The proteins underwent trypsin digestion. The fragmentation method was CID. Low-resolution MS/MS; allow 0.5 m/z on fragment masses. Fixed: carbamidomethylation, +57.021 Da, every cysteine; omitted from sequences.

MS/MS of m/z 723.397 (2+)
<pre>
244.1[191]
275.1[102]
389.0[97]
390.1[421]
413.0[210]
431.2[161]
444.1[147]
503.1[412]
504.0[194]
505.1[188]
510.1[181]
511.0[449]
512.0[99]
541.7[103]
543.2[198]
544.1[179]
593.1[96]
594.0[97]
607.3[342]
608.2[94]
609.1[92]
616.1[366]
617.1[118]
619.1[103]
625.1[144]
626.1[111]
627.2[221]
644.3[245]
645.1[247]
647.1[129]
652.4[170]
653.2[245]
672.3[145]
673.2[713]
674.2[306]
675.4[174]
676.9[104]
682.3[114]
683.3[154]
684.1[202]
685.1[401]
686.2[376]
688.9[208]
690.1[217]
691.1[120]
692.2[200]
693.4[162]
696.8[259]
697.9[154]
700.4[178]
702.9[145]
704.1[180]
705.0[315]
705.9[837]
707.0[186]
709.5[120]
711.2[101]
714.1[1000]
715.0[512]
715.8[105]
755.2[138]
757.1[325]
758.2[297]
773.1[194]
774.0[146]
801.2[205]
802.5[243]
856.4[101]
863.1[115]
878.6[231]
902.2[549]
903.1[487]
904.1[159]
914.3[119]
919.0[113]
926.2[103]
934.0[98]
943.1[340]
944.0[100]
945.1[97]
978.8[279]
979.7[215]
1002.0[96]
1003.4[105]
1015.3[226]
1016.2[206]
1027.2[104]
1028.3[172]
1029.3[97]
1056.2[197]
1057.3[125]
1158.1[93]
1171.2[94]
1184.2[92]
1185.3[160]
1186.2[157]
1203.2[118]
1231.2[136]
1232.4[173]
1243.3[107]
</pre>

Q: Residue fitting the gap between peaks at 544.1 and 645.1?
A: The peaks are 101.0 apart, matching threonine (T) with residue mass 101.0.

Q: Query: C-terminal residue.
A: K, that is, lysine.

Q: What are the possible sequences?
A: ITSELTQGIIDAGK (confidence 0.99)

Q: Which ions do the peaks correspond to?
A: 390.1 = y4+; 413.0 = b4-H2O+; 431.2 = b4+; 503.1 = y5+; 544.1 = b5+; 616.1 = y6+; 617.1 = y6+ M+1; 627.2 = b6-H2O+; 645.1 = b6+; 673.2 = y7+; 674.2 = y7+ M+1; 714.1 = prec-H2O++; 755.2 = b7-H2O+; 801.2 = y8+; 902.2 = y9+; 926.2 = b9-NH3+; 1015.3 = y10+

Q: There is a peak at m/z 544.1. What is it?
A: The signal at m/z 544.1 corresponds to b5+, namely the first 5 residues (ITSEL), charge 1+.

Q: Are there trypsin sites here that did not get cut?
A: There are none.

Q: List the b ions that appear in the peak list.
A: b4, b5 and b6.